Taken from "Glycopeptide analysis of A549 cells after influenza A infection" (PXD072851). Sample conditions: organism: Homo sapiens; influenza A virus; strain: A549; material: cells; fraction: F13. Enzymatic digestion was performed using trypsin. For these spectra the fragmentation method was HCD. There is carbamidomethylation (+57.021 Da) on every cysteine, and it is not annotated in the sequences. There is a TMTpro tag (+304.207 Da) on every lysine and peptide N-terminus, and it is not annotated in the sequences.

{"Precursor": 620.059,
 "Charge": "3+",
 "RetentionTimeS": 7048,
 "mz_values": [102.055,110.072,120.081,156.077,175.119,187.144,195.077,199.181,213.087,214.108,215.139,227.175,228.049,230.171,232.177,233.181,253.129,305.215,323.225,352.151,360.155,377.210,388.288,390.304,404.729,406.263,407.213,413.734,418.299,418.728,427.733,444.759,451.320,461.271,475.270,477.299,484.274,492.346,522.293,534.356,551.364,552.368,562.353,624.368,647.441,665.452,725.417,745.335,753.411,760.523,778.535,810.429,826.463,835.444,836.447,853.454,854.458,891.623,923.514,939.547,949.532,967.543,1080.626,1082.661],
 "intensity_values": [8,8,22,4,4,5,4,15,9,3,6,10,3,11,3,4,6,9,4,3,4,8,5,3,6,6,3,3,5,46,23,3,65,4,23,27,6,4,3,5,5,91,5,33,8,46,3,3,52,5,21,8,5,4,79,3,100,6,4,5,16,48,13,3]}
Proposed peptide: TAFETIILLTK (confidence 0.99)
Modifications: only the fixed ones
Protein: GTP-binding protein 10 (GTPBP10, A4D1E9)
Position in protein: 249-259
Organism: Homo sapiens
Precursor neutral mass: 1857.155 Da
Residues whose order the peaks leave open: none
Assigned peaks: Imm-E 102.06 | Imm-F 120.08 | internal-TI-CO 187.14 | internal-II-CO 199.18 | internal-TI 215.14 | internal-II 227.18 | intact tag 305.22 | b1 406.26 | y1 451.32 | b2 477.30 | y2-H2O 534.36 | y2 552.37 | b3 624.37 | y3-H2O 647.44 | y3 665.45 | a4 725.42 | b4 753.41 | y4-H2O 760.52 | y4 778.54 | a5 826.46 | b5-H2O 836.45 | b5 854.46 | y5 891.62 | a6 939.55 | b6-H2O 949.53 | b6 967.54 | b7 1080.63